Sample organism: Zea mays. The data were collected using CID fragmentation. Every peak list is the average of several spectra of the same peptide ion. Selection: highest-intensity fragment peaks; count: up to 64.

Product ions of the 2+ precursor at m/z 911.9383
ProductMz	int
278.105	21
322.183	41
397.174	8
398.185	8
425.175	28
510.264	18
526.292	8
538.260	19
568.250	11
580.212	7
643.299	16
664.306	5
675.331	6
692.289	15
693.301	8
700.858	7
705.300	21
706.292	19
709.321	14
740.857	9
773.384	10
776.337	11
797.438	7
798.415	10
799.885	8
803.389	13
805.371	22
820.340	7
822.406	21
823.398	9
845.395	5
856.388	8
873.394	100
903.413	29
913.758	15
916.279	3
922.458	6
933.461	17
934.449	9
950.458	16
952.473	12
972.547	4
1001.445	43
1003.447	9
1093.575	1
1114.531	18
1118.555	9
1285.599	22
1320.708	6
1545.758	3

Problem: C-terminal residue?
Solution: R = arginine.

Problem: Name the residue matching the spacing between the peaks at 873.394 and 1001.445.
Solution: The difference is 128.051, which corresponds to glutamine (Q), residue mass 128.059.

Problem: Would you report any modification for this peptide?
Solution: No, none.

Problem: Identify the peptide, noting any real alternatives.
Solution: GGYFIGNLQPAHMDFR, 0.99

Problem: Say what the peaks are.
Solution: 278.105 [b3] | 322.183 [y2] | 425.175 [b4] | 510.264 [a5] | 538.260 [b5] | 568.250 [y4] | 643.299 [y11^2] | 692.289 [b7-17] | 693.301 [b7-17 M+1] | 705.300 [y5] | 706.292 [y5 M+1] | 709.321 [b7] | 773.384 [y13^2] | 776.337 [y6] | 805.371 [b8-17] | 822.406 [b8] | 823.398 [b8 M+1] | 873.394 [y7] | 903.413 [precursor-17^2] | 922.458 [a9] | 950.458 [b9] | 1001.445 [y8] | 1114.531 [y9] | 1118.555 [b11] | 1285.599 [y11] | 1545.758 [y13]

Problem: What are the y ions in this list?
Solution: y2, y4, y5, y6, y7, y8, y9, y11 and y13.